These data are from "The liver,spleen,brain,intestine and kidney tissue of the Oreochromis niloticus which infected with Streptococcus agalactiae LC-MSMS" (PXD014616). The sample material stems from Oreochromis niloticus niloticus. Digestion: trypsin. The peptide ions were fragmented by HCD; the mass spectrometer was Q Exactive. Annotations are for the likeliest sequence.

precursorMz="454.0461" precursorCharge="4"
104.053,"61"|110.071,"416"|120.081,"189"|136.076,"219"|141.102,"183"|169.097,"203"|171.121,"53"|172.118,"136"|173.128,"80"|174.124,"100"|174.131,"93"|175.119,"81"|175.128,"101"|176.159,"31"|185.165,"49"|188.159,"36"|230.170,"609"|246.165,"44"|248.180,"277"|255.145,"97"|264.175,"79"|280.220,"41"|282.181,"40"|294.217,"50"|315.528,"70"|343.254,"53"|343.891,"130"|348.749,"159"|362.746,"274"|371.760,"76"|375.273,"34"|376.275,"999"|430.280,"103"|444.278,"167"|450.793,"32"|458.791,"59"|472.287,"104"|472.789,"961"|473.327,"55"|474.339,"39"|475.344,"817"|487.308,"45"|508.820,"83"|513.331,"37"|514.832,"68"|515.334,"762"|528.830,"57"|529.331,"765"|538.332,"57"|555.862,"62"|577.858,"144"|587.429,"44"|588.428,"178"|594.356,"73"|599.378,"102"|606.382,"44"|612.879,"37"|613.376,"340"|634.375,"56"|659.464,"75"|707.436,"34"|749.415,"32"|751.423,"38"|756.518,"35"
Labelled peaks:
  110.071 immonium H
  136.076 immonium Y
  141.102 internal-PA-CO
  169.097 internal-PA
  230.170 intact tag
  282.181 internal-IPA
  294.217 b1^2
  315.528 b4^3
  362.746 b2^2
  376.275 y1
  444.278 b3^2
  472.789 b4^2
  475.344 y2
  529.331 b5^2
  577.858 b6^2
  587.429 b1
  588.428 y3
  613.376 b7^2
  659.464 y4
  756.518 y5
Top candidate: [TMT6plex]-K[TMT6plex]HYGIPAIVK[TMT6plex] [almost certain]
PTMs: a TMT 6/10/11-plex tag on the N-terminus, a TMT 6/10/11-plex tag on K1 and a TMT 6/10/11-plex tag on K10
Elemental formula: C78[13C]12H148N17[15N]3O18
Monoisotopic mass: 1812.1594 Da
Precursor mass error: -2.3 ppm
Share of listed intensity explained: 62%
Cleavages seen: 9 of 9
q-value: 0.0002
Taxon: Oreochromis niloticus